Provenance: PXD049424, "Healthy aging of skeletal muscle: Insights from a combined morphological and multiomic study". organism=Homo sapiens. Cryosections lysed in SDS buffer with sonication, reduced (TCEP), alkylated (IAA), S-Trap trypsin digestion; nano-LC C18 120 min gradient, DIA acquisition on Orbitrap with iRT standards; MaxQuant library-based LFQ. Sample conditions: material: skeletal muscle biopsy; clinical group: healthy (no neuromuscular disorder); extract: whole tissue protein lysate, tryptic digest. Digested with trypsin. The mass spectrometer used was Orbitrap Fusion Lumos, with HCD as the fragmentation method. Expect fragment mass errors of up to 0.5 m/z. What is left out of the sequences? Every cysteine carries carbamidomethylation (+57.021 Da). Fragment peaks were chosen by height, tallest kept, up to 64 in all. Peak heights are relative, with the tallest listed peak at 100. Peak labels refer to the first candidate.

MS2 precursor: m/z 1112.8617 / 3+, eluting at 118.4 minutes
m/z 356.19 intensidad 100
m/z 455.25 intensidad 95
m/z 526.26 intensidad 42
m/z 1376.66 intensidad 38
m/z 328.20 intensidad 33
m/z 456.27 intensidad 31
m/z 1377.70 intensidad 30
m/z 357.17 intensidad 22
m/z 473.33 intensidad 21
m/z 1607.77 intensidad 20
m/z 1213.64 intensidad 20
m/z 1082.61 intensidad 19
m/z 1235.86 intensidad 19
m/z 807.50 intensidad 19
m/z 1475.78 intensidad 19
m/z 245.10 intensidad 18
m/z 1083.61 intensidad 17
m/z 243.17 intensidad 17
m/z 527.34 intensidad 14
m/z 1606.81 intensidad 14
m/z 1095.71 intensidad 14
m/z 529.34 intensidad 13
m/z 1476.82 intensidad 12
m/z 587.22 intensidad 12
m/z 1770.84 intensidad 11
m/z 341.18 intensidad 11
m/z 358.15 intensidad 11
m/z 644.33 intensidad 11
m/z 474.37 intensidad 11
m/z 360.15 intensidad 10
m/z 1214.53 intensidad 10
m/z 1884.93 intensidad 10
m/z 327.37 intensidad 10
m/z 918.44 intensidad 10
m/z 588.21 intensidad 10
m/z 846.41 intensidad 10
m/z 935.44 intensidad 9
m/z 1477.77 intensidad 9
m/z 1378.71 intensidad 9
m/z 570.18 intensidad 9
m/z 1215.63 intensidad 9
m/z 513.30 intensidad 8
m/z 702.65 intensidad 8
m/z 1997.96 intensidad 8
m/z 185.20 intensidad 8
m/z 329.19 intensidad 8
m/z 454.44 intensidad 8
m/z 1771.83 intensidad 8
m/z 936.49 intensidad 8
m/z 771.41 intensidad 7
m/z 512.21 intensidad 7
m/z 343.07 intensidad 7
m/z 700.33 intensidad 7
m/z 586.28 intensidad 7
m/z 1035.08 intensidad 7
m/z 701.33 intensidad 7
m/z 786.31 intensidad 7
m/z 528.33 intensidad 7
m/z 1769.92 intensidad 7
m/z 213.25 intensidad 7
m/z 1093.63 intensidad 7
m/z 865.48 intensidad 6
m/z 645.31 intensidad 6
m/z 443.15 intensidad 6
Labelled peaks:
341.18 y(3)
529.34 y(5)
644.33 y(6)
807.50 y(7)
935.44 y(8)
1082.61 y(9)
1213.64 y(10)
1376.66 y(11)
1475.78 y(12)
1606.81 y(13)
1769.92 y(14)
243.17 b(2)
356.19 b(3)
455.25 b(4)
526.26 b(5)
918.44 y(8)-NH3
328.20 a(3)
357.17 b(3) isotope
456.27 b(4) isotope
527.34 b(5) isotope
1214.53 y(10) isotope
1377.70 y(11) isotope
1476.82 y(12) isotope
Top hit: [Formyl]-VDIVAINDPFIDLNYMVYMFQYDSTHGK, probability 90%
Intensity explained: 60% | Protein: Glyceraldehyde-3-phosphate dehydrogenase (GAPDH, P04406) | Organism: Homo sapiens